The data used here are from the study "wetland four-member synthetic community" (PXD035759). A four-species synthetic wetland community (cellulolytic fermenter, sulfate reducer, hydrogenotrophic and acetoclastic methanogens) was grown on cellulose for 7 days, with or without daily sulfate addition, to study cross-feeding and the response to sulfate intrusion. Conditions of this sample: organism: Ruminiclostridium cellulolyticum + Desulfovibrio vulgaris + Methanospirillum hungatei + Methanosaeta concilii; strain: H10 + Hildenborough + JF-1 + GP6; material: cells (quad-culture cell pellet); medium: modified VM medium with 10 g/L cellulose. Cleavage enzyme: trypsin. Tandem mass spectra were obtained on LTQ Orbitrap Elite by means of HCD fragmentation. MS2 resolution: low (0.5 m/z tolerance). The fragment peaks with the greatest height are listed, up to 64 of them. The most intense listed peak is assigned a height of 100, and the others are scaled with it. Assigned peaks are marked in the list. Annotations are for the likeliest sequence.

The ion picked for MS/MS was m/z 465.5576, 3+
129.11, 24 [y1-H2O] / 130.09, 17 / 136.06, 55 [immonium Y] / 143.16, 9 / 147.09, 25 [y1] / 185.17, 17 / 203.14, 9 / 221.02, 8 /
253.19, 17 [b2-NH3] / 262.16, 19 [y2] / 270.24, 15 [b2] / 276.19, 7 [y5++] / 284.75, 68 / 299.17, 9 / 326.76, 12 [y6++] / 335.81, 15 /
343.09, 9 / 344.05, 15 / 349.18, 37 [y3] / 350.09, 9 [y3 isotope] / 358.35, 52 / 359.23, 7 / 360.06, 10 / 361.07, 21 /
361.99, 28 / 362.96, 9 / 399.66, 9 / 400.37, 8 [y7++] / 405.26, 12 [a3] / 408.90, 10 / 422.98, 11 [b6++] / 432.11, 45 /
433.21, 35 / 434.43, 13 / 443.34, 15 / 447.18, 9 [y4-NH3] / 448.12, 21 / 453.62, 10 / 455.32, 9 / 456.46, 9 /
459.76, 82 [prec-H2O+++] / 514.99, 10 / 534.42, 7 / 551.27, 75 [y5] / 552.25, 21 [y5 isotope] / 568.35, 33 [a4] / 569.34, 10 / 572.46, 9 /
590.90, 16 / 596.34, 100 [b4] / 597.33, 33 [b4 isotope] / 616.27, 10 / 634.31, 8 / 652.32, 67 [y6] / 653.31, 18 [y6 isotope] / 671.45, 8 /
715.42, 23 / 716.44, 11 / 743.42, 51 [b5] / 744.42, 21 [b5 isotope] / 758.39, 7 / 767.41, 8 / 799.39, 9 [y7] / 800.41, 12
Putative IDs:
* IRYYFTSDSDK | almost certain, 99%
Modifications: none | Formula: C63H91N15O21 | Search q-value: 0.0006 | Protein's organism: Ruminiclostridium cellulolyticum | Observed mass: 1393.651 Da